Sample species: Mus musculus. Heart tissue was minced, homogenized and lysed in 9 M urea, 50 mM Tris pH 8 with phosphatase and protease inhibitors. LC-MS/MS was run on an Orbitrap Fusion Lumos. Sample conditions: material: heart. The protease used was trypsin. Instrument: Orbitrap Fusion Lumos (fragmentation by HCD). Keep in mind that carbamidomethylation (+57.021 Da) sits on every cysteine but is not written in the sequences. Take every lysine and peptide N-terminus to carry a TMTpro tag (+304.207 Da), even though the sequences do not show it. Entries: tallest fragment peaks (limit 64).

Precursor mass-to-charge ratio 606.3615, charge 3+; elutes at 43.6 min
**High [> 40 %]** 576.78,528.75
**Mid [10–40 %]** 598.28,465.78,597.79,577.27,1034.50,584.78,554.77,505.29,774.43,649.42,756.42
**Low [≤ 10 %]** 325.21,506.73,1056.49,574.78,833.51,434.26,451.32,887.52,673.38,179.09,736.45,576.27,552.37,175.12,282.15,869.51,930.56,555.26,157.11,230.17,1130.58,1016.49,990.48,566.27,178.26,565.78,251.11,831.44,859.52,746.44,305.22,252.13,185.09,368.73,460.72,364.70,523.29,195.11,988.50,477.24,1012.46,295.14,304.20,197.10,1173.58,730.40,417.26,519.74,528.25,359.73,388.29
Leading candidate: EAPATLPPSPTK, 99%
Modifications: only the fixed ones
Explained intensity: 28%
Measured neutral mass: 1816.063 Da
Residues the ladder does not order: P3-A4
Ions assigned:
internal PPS	282.15
intact tag	305.22
y3^2	325.21
y4-18^2	359.73
y4^2	368.73
y5^2	417.26
b1	434.26
y1	451.32
y6^2	465.78
b2	505.29
y2	552.37
y3	649.42
b4	673.38
y4	736.45
a5	746.44
b5-18	756.42
b5	774.43
y5	833.51
a6	859.52
b6-18	869.51
b6	887.52
y6	930.56